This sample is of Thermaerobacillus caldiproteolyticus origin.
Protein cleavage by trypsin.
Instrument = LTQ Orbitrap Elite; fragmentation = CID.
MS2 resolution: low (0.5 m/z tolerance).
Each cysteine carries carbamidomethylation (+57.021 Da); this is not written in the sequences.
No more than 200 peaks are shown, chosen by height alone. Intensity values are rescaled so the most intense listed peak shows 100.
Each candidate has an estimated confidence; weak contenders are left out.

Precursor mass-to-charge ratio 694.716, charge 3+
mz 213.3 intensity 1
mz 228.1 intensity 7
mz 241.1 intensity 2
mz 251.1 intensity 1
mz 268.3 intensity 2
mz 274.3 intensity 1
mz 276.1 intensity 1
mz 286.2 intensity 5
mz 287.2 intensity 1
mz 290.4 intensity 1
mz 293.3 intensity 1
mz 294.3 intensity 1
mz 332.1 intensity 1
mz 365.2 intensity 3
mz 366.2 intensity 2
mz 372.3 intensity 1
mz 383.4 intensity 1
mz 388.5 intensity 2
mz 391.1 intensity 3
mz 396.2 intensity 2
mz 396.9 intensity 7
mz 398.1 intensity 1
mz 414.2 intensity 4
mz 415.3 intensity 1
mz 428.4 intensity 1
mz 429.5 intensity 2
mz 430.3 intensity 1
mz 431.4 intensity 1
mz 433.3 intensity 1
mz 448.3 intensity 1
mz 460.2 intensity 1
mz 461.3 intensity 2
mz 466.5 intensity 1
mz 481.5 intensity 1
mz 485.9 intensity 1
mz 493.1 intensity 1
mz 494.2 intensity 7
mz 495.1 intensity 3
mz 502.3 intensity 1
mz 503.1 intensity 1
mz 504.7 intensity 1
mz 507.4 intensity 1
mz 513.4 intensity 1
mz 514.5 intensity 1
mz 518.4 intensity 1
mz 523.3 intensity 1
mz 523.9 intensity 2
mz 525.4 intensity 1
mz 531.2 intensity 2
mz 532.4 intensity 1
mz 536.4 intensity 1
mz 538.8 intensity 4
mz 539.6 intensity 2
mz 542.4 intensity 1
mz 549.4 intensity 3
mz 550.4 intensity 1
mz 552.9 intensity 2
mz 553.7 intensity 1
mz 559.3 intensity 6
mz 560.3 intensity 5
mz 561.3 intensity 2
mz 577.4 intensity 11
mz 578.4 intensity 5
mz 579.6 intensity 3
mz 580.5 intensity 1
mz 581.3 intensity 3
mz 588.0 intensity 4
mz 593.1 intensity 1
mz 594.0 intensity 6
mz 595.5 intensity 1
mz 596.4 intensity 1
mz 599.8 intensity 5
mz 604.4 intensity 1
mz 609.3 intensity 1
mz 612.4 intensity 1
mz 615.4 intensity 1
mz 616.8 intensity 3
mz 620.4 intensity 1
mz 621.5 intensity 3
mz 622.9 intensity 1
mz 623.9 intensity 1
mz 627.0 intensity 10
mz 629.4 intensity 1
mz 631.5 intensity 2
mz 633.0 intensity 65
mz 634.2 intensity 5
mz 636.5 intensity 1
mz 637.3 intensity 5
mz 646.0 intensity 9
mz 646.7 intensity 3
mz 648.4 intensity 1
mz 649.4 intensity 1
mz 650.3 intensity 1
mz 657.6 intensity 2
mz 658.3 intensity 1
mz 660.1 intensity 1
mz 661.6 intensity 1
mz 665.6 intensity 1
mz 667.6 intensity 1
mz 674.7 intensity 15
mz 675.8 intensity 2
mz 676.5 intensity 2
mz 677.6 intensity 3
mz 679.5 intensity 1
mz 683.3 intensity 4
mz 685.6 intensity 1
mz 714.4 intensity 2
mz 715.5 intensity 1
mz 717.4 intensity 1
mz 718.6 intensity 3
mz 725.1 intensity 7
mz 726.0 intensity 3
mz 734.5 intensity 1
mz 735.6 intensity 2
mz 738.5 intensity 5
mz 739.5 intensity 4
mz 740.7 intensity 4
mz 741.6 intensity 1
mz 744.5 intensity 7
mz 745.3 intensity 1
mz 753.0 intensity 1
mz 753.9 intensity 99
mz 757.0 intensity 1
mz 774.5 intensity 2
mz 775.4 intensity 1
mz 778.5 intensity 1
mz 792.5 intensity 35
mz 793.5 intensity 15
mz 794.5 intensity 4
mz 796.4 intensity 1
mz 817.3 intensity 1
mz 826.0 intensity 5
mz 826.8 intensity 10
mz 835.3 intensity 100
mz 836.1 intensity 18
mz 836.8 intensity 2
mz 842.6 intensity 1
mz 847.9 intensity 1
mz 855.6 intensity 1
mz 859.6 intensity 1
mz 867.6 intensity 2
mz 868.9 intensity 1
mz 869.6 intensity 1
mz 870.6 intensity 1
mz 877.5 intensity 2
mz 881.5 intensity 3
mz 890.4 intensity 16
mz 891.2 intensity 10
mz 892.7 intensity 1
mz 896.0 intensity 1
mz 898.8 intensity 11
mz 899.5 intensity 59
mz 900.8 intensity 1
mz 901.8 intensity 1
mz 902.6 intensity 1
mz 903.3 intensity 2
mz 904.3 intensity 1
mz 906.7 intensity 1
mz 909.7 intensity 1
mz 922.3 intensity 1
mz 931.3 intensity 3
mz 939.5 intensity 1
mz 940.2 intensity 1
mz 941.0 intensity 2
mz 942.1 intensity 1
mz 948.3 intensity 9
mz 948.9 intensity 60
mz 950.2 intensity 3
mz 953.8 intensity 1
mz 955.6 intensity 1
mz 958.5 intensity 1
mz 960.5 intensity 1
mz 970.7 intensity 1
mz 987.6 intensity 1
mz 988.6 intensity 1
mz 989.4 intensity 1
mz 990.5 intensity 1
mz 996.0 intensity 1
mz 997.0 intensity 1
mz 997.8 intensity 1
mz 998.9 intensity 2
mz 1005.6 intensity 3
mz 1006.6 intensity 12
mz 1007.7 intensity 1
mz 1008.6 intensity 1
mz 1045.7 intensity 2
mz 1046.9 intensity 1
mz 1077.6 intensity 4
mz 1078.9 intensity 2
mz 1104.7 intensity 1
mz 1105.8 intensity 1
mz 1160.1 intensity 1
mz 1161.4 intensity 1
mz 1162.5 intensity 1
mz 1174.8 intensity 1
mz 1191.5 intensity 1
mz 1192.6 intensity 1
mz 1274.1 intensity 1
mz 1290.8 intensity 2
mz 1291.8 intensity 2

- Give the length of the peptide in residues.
  Peptide length = 21 residues.

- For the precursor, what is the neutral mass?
  It comes to 2081.126 Da, via (m/z − 1.00728) × 3.

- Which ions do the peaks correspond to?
  y8 (792.5), y10 +NV (1005.6), y14²⁺ (674.7), y15²⁺ +T (725.1), y17²⁺ +YG (835.3), y18²⁺ +Q (899.5), y19²⁺ +V (948.9), y19³⁺ (633.0), b3 +SVV (286.2), b4 +Q (414.2), b5 +Y (577.4), b10 (1006.6), b11 +A (1077.6), y6-NH3 (621.5), y7-H2O (677.6), b5-H2O (559.3), y19-H2O³⁺ or y19-NH3³⁺ (627.0), y13²⁺ or b13²⁺ (646.0), y18-NH3²⁺ or y18-H2O²⁺ (890.4), b4 isotope (415.3), b5 isotope (578.4), y8 isotope (793.5), b10 isotope (1007.7)

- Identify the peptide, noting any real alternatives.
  {"SVVQYGTGTLANVPGLHIAGK": "99%"}

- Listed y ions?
  y8, y10, y14, y15, y17, y18 and y19.

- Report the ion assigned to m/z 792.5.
  The peak at m/z 792.5 comes from y8, that is, the last 8 residues (PGLHIAGK), charge 1+.

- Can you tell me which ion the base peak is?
  m/z: 835.3 | Ion: y17²⁺ | Description: the last 17 residues (YGTGTLANVPGLHIAGK), charge 2+